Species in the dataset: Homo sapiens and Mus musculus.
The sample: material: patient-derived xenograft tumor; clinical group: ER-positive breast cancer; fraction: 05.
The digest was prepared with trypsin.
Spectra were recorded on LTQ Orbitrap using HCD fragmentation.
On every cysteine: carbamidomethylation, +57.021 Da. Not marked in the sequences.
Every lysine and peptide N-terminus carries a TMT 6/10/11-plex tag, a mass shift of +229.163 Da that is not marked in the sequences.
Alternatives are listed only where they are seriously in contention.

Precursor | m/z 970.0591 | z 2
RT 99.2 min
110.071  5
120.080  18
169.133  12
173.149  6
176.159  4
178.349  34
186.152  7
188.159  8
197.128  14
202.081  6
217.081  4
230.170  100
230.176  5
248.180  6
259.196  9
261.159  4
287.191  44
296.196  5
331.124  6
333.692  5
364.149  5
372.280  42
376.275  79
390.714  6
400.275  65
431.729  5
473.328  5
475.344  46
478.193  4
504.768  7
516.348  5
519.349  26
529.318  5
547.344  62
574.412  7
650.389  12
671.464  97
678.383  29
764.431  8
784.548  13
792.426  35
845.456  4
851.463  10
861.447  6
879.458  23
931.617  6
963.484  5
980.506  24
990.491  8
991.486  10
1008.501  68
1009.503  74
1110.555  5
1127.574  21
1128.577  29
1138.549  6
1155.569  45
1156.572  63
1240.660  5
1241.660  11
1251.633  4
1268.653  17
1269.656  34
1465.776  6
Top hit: GLFMNSEFLPVVK [0.99]
Matched intensity: 86% | Protein: Anaphase-promoting complex subunit 1 (ANAPC1, Q9H1A4) | Position in protein: 1837-1849 | Species: Homo sapiens | Observed mass: 1938.104 Da | Stretches of unproven order: none
Ions assigned:
110.071  5 <unknown>
120.080  18 <F immonium>
169.133  12 <int. PV-CO>
173.149  6 <unknown>
176.159  4 <unknown>
178.349  34 <unknown>
186.152  7 <unknown>
188.159  8 <unknown>
197.128  14 <int. PV>
202.081  6 <int. NS>
217.081  4 <int. SE>
230.170  100 <cleaved tag>
230.176  5 <unknown>
248.180  6 <unknown>
259.196  9 <a1>
261.159  4 <int. LF>
287.191  44 <b1>
296.196  5 <int. PVV>
331.124  6 <int. NSE>
333.692  5 <unknown>
364.149  5 <int. SEF>
372.280  42 <a2>
376.275  79 <y1>
390.714  6 <unknown>
400.275  65 <b2>
431.729  5 <unknown>
473.328  5 <unknown>
475.344  46 <y2>
478.193  4 <int. NSEF>
504.768  7 <unknown>
516.348  5 <unknown>
519.349  26 <a3>
529.318  5 <unknown>
547.344  62 <b3>
574.412  7 <y3>
650.389  12 <a4>
671.464  97 <y4>
678.383  29 <b4>
764.431  8 <a5>
784.548  13 <y5>
792.426  35 <b5>
845.456  4 <unknown>
851.463  10 <a6>
861.447  6 <b6-H2O>
879.458  23 <b6>
931.617  6 <y6>
963.484  5 <unknown>
980.506  24 <a7>
990.491  8 <b7-H2O>
991.486  10 <unknown>
1008.501  68 <b7>
1009.503  74 <b7 M+1>
1110.555  5 <unknown>
1127.574  21 <a8>
1128.577  29 <a8 M+1>
1138.549  6 <b8-NH3>
1155.569  45 <b8>
1156.572  63 <b8 M+1>
1240.660  5 <a9>
1241.660  11 <unknown>
1251.633  4 <b9-NH3>
1268.653  17 <b9>
1269.656  34 <unknown>
1465.776  6 <unknown>